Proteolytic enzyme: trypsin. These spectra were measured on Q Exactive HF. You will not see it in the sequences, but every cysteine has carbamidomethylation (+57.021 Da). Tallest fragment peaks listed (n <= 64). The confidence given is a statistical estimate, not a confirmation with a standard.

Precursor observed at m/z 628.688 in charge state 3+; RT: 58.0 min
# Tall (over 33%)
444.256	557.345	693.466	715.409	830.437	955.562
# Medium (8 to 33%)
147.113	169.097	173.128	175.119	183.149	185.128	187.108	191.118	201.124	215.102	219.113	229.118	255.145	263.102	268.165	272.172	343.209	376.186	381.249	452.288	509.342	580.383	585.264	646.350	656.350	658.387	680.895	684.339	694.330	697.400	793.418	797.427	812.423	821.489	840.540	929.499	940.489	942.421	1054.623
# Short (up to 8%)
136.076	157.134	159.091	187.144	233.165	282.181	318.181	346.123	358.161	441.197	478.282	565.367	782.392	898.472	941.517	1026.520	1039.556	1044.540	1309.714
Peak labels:
175.119 → y1
272.172 → y2
343.209 → y3
444.256 → y4
557.345 → y5
658.387 → y6
715.409 → y7
830.437 → y8
929.499 → y9
1044.540 → y10
509.342 → b5
580.383 → b6
693.466 → b7
840.540 → b8
955.562 → b9
478.282 → b9++
1054.623 → b10
255.145 → y2-NH3
697.400 → y7-H2O
812.423 → y8-H2O
1026.520 → y10-H2O
282.181 → b6-NH3++
1309.714 → b13-H2O
157.134 → int IA-CO
169.097 → int AP
185.128 → int IA
187.108 → int DV-CO
215.102 → int DV
263.102 → int FD
268.165 → int PGL
376.186 → int LFD
381.249 → int PGLI
452.288 → int PGLIA
565.367 → int PGLIAL
Matches: {"KPGLIALFDVDGTLTAPR": "strong, 90%"}
Modifications: none | Theoretical neutral mass: 1883.0516 Da | Cleavages seen: 13 of 17 | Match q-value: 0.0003 | Measured neutral mass: 1883.042 Da | Stretches of unproven order: K1-I5